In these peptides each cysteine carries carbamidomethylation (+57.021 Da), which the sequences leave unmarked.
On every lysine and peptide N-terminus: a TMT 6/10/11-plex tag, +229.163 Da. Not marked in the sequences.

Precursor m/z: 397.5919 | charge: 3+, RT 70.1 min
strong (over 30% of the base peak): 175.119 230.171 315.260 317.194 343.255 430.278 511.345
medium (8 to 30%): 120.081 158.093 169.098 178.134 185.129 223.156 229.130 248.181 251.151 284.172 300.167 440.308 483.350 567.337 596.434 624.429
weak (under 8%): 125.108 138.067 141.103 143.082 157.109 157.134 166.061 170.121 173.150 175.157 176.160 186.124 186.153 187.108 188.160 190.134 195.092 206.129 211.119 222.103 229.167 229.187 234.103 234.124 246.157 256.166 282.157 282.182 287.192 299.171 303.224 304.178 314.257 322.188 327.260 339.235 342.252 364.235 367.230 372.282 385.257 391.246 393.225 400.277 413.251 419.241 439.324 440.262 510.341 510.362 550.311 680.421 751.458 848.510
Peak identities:
y1 175.12
y2 246.16
y3 317.19
y4 430.28
y5 567.34
y5++ 284.17
y6 680.42
y7 751.46
y8 848.51
b1 343.26
b2 440.31
b3 511.35
b4 624.43
y1-H2O 157.11
y1-NH3 158.09
y2-NH3 229.13
y3-NH3 300.17
y4-NH3 413.25
y5-NH3 550.31
a1 315.26
a3 483.35
a4 596.43
internal PA-CO 141.10
internal AA 143.08
internal AL-CO 157.13
internal PA 169.10
internal AL 185.13
internal LH-CO 223.16
internal LH 251.15
internal IAA 256.17
internal PAL 282.18
internal ALH 322.19
internal LHI 364.24
internal HIAA 393.23
internal PALH 419.24
intact tag 230.17
Putative peptide: LPALHIAAR
Reliability: very high
PTMs: only the fixed ones
Monoisotopic mass: 1189.7498 Da
Error: +3.4 ppm

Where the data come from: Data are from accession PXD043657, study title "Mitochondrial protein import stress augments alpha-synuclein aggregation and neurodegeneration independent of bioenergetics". Sampled organism(s): Mus musculus. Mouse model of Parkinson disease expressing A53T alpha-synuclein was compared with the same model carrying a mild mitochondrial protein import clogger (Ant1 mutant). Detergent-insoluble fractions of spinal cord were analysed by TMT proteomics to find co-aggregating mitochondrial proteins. Sample details: material: spinal cord, Triton X-100 insoluble fraction; extract: 0.5% Triton X-100 insoluble fraction. The protein sample was treated with trypsin for digestion. Instrument used: Orbitrap Fusion Lumos.